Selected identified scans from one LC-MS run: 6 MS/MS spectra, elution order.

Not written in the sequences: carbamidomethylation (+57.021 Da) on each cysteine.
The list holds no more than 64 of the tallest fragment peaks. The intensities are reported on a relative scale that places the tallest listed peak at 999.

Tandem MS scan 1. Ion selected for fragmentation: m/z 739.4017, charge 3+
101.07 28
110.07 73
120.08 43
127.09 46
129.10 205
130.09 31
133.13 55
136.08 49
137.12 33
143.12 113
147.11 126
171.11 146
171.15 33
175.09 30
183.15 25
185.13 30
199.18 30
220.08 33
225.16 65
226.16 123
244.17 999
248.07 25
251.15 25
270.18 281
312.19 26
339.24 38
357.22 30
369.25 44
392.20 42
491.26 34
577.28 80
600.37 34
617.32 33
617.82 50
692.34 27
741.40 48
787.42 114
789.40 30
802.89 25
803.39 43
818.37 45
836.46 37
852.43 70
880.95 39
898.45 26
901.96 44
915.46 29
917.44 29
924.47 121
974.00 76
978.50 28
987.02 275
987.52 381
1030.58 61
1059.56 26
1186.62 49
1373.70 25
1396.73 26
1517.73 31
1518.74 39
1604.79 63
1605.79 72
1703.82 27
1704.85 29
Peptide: GLVVSGSKDSQQPIKFWDPK - firm
Taxon: Homo sapiens; Neutral mass: 2215.183 Da
Ions assigned:
mz,ion
101.07,immonium Q
120.08,immonium F
129.10,y1-H2O
130.09,y1-NH3
143.12,a2
147.11,y1
171.11,b2
226.16,y2-H2O
244.17,y2
270.18,b3
339.24,internal-PIK
369.25,b4
577.28,internal-KFWD
692.34,y5
787.42,internal-PIKFWD
836.46,b16++
880.95,y15++
915.46,y16-H2O++
924.47,y16++
974.00,y17++
978.50,b18-NH3++
987.02,b18++
987.52,b18++ iso1
1030.58,y8
1186.62,b12
1373.70,y11
1396.73,b14

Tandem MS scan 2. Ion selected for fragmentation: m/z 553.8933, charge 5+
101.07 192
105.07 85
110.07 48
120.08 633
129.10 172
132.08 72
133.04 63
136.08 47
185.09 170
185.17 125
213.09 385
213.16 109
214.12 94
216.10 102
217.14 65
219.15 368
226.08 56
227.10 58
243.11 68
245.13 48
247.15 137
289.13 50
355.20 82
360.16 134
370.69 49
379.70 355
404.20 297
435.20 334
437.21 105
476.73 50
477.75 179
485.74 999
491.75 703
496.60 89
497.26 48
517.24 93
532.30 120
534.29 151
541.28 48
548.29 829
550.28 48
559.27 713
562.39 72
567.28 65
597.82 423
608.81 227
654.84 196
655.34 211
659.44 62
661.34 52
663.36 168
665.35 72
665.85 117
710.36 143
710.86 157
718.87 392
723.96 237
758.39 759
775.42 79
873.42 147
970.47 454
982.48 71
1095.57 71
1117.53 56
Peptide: CKIDTHNIIVNQLVFPDPEKPCK - firm
Taxon: Homo sapiens; Neutral mass: 2764.430 Da
Ions assigned:
mz,ion
101.07,immonium Q
110.07,immonium H
120.08,immonium F
129.10,y1-H2O
133.04,a1
185.09,internal-PD-CO
185.17,internal-IV-CO
213.09,internal-PD
213.16,internal-IV
214.12,internal-VN
217.14,internal-FP-CO
219.15,internal-VF-CO
227.10,internal-PE
243.11,internal-NQ
245.13,internal-FP
247.15,internal-VF
289.13,b2
355.20,internal-PEK
360.16,internal-FPD
370.69,y6-H2O++
379.70,y6++
404.20,y3
435.20,b7++
437.21,y7++
476.73,y8-H2O++
485.74,y8++
491.75,b8++
517.24,b4
532.30,y4
548.29,b9++
559.27,y9++
567.28,internal-PDPEK
597.82,b10++
608.81,y10++
654.84,b11++
655.34,b11++ iso1
661.34,y5
665.35,y11++
665.85,y11++ iso1
710.36,b12-NH3++
710.86,b12-NH3++ iso1
718.87,b12++
758.39,y6
775.42,b13++
873.42,y7
970.47,y8
982.48,b8
1095.57,b9

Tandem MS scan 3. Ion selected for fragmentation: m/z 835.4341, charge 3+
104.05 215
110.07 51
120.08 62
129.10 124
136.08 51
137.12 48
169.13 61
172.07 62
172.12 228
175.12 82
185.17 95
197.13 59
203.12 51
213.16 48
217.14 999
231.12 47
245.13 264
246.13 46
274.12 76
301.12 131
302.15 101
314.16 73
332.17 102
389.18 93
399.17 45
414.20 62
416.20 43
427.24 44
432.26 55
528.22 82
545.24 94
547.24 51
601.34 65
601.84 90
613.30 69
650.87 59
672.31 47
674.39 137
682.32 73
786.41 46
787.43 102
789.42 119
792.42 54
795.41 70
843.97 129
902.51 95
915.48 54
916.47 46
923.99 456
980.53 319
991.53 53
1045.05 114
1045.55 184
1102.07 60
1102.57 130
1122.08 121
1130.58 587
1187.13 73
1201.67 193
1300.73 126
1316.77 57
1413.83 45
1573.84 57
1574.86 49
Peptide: MLGNEICLCIVGNKIDLEKER - firm
Taxon: Homo sapiens; Neutral mass: 2503.280 Da
Ions assigned:
mz,ion
104.05,immonium M
172.07,internal-GN
175.12,y1
185.17,internal-IV-CO
213.16,internal-IV
217.14,a2
245.13,b2
274.12,internal-IC
301.12,internal-GNE
302.15,b3
399.17,b4-NH3
414.20,internal-LGNE
416.20,b4
432.26,y3
528.22,b5-NH3
545.24,b5
601.34,y10++
601.84,y10++ iso1
650.87,y11++
674.39,y5
787.43,y13++
789.42,y6
843.97,y14++
902.51,y7
915.48,y15-NH3++
923.99,y15++
980.53,y16++
1045.05,y17++
1045.55,y17++ iso1
1102.07,y18++
1102.57,y18++ iso1
1122.08,y19-NH3++
1130.58,y19++
1187.13,y20++
1201.67,y10
1300.73,y11
1413.83,y12
1573.84,y13

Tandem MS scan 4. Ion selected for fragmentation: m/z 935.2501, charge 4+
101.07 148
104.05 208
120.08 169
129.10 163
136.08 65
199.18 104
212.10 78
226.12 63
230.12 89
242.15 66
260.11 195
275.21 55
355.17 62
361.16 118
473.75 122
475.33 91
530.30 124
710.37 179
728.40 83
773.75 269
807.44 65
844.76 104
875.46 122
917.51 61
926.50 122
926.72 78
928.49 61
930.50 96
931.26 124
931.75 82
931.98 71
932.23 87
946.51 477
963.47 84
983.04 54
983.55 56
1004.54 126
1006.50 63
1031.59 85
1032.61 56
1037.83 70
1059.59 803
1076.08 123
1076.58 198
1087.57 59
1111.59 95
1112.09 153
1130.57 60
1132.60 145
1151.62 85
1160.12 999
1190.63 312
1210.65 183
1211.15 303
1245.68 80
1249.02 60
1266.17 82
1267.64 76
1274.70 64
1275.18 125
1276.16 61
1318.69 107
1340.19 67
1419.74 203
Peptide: LVTREEFAIMQTPAGELYDKSIIQSAQQDSIKK - firm
Taxon: Homo sapiens; Neutral mass: 3736.971 Da
Ions assigned:
mz,ion
101.07,immonium Q
104.05,immonium M
120.08,immonium F
129.10,y1-H2O
136.08,immonium Y
212.10,internal-QT-H2O
226.12,internal-PAG
230.12,internal-QT
242.15,internal-IQ
260.11,internal-MQ
275.21,y2
361.16,internal-MQT
473.75,b8++
475.33,y4
530.30,b9++
710.37,b12++
728.40,b6
773.75,y21+++
807.44,y22+++
875.46,b7
917.51,y8
926.50,y16++
928.49,b8-H2O
946.51,b8
983.04,y17++
1004.54,y9
1031.59,a9
1059.59,b9
1076.08,y19++
1076.58,y19++ iso1
1111.59,y20++
1112.09,y20++ iso1
1132.60,y10
1151.62,y21-NH3++
1160.12,y21++
1190.63,b10
1210.65,y22++
1211.15,y22++ iso1
1245.68,y11
1266.17,y23-NH3++
1318.69,b11
1340.19,y24++
1419.74,b12

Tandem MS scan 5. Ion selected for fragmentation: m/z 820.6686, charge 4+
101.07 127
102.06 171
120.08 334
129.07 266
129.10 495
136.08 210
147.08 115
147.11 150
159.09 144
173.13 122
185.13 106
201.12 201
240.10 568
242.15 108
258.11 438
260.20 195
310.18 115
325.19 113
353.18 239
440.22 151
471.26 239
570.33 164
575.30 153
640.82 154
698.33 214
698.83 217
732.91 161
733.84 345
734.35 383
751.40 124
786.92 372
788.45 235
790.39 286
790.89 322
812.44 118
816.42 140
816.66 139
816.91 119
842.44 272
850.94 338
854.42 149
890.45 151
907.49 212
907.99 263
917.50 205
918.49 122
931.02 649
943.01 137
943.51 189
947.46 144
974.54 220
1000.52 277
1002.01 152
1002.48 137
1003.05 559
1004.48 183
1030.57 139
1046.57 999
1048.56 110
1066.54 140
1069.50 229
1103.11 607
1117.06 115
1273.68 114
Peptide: KKEKEFEETMDALQADIDQLEAEKAELK - firm
Taxon: Homo sapiens; Neutral mass: 3278.645 Da
Ions assigned:
mz,ion
101.07,immonium Q
102.06,immonium E
120.08,immonium F
129.10,b2++
147.11,y1
260.20,y2
575.30,b9++
640.82,b10++
698.33,b11++
698.83,b11++ iso1
733.84,b12++
734.35,b12++ iso1
751.40,y13++
786.92,y14++
788.45,y7
790.39,b13++
790.89,b13++ iso1
816.42,prec-NH3++++
842.44,y15-NH3++
850.94,y15++
854.42,b14++
907.49,y16++
907.99,y16++ iso1
917.50,y8
943.01,y17++
943.51,y17++ iso1
947.46,b16++
1000.52,y18++
1030.57,y9
1048.56,b8
1273.68,y11

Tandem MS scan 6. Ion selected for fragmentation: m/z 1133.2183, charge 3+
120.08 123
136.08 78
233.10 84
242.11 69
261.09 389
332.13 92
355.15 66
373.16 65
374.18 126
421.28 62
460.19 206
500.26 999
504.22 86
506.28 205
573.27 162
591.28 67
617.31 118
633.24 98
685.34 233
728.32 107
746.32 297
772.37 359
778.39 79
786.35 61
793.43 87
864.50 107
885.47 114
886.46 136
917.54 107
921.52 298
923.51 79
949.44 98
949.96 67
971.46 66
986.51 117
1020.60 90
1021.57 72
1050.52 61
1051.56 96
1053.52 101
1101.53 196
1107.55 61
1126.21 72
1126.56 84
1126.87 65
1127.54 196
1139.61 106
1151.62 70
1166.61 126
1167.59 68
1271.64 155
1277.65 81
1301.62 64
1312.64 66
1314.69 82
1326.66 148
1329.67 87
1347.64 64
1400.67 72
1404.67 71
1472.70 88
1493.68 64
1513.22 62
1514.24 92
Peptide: MEIPGSMPPLIQEMLENSEGLDTLSGQPGGGGR - good
Taxon: Homo sapiens; Neutral mass: 3396.633 Da
Ions assigned:
mz,ion
233.10,a2
242.11,internal-PGS
261.09,b2
373.16,internal-PGSM
374.18,b3
421.28,internal-PPLI
500.26,y6
685.34,y8
728.32,b7-H2O
746.32,b7
772.37,y9
885.47,y10
986.51,y11
1053.52,b10
1101.53,y12
1127.54,prec-NH3+++
1166.61,b11
1271.64,y14
1277.65,b12-NH3
1326.66,y26++

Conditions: Source organism: Homo sapiens. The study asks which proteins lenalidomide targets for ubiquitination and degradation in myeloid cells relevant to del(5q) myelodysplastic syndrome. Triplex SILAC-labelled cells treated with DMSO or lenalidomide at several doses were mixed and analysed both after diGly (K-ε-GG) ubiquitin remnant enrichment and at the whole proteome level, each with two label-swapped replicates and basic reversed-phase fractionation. Conditions of this sample: extract: whole proteome; method: triplex SILAC (light/medium/heavy), basic reversed-phase fractionation, Q Exactive; silac mix: light DMSO, medium lenalidomide 1 uM, heavy lenalidomide 10 uM; fraction: 18. Protease: trypsin. For these spectra the fragmentation method was HCD.